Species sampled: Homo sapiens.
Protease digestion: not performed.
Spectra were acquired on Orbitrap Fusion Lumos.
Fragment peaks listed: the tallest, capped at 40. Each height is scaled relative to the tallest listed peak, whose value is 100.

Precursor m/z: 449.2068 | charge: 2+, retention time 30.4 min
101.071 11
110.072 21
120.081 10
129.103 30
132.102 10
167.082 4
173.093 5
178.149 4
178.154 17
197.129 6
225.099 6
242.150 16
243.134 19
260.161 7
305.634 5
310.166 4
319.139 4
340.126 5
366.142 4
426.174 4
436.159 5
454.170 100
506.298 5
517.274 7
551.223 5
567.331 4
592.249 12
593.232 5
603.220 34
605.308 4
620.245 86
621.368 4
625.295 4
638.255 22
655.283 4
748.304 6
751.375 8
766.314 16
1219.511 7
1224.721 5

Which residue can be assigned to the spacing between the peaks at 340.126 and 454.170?
They sit 114.044 apart, and that matches asparagine (N) (residue mass 114.043).

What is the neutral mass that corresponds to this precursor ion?
Using (m/z − 1.00728) × 2, the mass is 896.399 Da.

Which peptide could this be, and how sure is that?
HSDNPSQL [very strong, 99%]

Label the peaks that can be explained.
101.071 (immonium Q), 110.072 (immonium H), 132.102 (y1), 225.099 (b2), 242.150 (y2-H2O), 243.134 (y2-NH3), 260.161 (y2), 340.126 (b3), 426.174 (a4), 436.159 (b4-H2O), 454.170 (b4), 551.223 (b5), 620.245 (b6-H2O), 638.255 (b6), 748.304 (b7-H2O), 766.314 (b7)